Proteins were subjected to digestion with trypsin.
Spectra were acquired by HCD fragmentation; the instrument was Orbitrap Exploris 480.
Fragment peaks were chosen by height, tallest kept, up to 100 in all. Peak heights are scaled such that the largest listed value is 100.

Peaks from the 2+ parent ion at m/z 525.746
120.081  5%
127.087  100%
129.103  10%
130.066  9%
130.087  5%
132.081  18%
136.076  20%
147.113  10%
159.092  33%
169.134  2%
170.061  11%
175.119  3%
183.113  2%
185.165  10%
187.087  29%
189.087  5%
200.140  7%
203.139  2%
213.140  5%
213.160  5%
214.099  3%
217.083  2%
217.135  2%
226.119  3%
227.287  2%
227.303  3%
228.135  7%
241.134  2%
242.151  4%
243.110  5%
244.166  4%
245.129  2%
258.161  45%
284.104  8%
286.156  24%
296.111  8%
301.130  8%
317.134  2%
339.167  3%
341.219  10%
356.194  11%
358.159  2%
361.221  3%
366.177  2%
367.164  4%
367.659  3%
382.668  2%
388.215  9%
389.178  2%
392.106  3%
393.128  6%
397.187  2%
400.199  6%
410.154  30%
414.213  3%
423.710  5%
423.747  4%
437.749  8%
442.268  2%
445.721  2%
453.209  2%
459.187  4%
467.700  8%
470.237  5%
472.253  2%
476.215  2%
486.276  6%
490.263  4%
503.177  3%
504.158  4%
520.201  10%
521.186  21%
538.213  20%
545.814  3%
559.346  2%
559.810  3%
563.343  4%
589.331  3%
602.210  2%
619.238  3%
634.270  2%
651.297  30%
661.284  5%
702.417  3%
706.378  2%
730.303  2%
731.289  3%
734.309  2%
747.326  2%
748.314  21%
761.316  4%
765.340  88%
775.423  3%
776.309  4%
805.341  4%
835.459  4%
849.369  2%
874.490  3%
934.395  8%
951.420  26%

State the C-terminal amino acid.
The residue is lysine (K).

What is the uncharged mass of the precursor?
1049.477 Da. Working: subtract the proton mass 1.00728 from the m/z, then multiply by 2.

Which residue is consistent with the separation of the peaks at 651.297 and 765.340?
Taking the difference yields 114.043, in agreement with asparagine (N), residue mass 114.043.

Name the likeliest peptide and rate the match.
VWNLQNC(+45.99)K
Assignment confidence: confident
Runners-up: nothing close

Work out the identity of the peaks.
129.103,y1-H2O
130.087,y1-NH3
147.113,y1
159.092,imm(W)
200.140,int. NL-CO
228.135,int. NL
242.151,int. LQ
243.110,int. QN
258.161,a2
286.156,b2
296.111,y2
301.130,int. WN
356.194,int. NLQ
392.106,int. QNC(+45.99)
393.128,y3-NH3
400.199,b3
410.154,y3
414.213,int. WNL
467.700,y7-NH3++
470.237,int. NLQN
476.215,y7++
520.201,y4-H2O
521.186,y4-NH3
538.213,y4
634.270,y5-NH3
651.297,y5
748.314,y6-NH3
765.340,y6
934.395,y7-NH3
951.420,y7

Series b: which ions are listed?
b2 and b3.

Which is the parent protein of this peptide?
Small ribosomal subunit protein RACK1y (RACK1B, Q9C4Z6), residues 177 to 184; number of other genes with the same peptide: 2.

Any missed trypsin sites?
No, none.